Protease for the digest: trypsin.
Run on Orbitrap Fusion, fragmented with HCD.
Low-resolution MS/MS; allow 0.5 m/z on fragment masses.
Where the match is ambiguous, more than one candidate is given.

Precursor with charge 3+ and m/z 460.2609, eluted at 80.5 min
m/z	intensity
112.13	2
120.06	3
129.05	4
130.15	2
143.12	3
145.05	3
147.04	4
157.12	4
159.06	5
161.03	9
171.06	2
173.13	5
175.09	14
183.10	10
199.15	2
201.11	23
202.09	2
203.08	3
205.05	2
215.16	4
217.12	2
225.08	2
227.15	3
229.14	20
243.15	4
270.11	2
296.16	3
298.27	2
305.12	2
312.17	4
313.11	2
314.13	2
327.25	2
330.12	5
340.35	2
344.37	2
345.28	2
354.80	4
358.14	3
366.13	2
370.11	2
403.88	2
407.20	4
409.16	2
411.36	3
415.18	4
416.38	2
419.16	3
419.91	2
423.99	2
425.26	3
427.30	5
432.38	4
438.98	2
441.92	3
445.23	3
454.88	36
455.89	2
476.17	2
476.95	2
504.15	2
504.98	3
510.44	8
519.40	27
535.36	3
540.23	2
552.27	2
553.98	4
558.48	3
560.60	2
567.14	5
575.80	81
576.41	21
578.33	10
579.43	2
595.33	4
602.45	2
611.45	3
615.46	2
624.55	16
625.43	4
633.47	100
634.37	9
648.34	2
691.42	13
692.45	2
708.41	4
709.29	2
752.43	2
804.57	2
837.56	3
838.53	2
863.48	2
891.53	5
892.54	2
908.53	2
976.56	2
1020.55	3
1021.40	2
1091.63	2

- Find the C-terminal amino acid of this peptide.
  Arginine [R].

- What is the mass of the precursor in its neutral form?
  1377.761 Da, from (m/z − 1.00728) × 3.

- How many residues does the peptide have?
  Number of residues: 11.

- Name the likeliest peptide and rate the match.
  IDLESILYTRR
Match probability: 0.99

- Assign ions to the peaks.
  175.09 → y1
432.38 → y3
595.33 → y4
708.41 → y5
354.80 → y5(2+)
411.36 → y6(2+)
454.88 → y7(2+)
519.40 → y8(2+)
575.80 → y9(2+)
633.47 → y10(2+)
229.14 → b2
578.33 → y4-NH3
691.42 → y5-NH3
624.55 → y10-H2O(2+)
201.11 → a2
579.43 → y4-NH3+i
692.45 → y5-NH3+i
709.29 → y5+i

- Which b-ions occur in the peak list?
  b2.